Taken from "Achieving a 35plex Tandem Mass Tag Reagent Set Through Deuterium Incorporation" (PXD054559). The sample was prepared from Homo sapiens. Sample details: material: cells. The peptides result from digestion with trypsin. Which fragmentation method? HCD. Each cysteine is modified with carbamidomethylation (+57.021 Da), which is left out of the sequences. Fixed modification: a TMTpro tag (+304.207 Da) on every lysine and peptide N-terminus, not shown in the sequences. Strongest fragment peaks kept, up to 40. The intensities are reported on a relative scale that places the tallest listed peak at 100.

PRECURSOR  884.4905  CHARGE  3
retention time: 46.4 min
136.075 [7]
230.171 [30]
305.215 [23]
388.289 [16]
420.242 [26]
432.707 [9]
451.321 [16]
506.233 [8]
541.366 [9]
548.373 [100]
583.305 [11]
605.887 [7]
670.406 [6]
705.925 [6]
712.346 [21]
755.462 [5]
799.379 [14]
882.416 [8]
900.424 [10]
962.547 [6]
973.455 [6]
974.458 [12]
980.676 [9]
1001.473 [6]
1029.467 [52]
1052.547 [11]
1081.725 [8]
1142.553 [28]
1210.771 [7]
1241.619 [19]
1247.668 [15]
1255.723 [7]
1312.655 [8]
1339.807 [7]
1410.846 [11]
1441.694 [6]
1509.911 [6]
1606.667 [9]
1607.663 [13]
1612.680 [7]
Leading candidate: DYESTEIVAEETKPK (almost certain, 99%)
PTMs: only the fixed ones
Monoisotopic mass: 2650.4523 Da
Precursor mass error: -1.0 ppm
Matched intensity: 76%
Organism: Homo sapiens
Precursor neutral mass: 2650.450 Da
Explained peaks: [(136.075, "imm. Y"), (305.215, "whole tag"), (420.242, "b1"), (451.321, "y1"), (541.366, "y4^2"), (548.373, "y2"), (583.305, "b2"), (605.887, "y5^2"), (670.406, "y6^2"), (705.925, "y7^2"), (712.346, "b3"), (755.462, "y8^2"), (799.379, "b4"), (882.416, "b5-H2O"), (900.424, "b5"), (980.676, "y3"), (1001.473, "a6"), (1029.467, "b6"), (1052.547, "b13^2"), (1081.725, "y4"), (1142.553, "b7"), (1210.771, "y5"), (1241.619, "b8"), (1312.655, "b9"), (1339.807, "y6"), (1410.846, "y7"), (1441.694, "b10"), (1509.911, "y8")]